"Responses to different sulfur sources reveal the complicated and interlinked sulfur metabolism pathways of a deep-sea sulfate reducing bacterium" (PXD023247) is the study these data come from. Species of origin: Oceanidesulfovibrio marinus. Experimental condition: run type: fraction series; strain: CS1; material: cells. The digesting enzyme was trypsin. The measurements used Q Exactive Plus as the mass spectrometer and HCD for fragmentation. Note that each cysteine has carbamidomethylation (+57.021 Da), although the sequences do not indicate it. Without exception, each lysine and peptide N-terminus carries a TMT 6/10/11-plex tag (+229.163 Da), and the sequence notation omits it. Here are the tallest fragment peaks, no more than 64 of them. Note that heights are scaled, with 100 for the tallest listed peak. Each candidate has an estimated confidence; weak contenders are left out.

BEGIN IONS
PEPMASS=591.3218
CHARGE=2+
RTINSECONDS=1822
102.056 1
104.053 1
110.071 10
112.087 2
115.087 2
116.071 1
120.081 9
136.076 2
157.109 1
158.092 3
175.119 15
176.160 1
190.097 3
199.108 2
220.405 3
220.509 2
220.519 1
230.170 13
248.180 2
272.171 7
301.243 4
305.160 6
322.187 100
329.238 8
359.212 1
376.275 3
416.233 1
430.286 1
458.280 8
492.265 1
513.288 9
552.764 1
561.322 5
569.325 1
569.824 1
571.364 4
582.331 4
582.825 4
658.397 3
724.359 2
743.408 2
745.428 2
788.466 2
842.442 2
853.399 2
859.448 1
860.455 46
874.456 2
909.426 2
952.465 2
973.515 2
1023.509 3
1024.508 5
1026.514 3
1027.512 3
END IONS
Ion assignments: {"y1 +R": 175.119, "y2 +F": 322.187, "y6": 724.359, "y7 +E": 853.399, "b1 +V": 329.238, "b2 +E": 458.280, "b3 +L": 571.364, "b4 +S": 658.397, "b5 +S": 745.428, "b6 +D": 860.455, "y1-H2O": 157.109, "y1-NH3": 158.092, "y2-NH3": 305.160, "b6-H2O": 842.442, "a1": 301.243, "a2": 430.286, "E immonium": 102.056, "R-NH3 immonium": 112.087, "F immonium": 120.081, "cleaved tag": 230.170}
Candidates:
1. VELSSDFR - confident, 99%
Mods: only the fixed ones | Elemental formula: C49[13C]4H85N12[15N]O17 | Calculated mass: 1180.6291 Da | Explained intensity: 71% | Bond coverage: 7 of 7 | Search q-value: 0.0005 | Residues the ladder does not order: none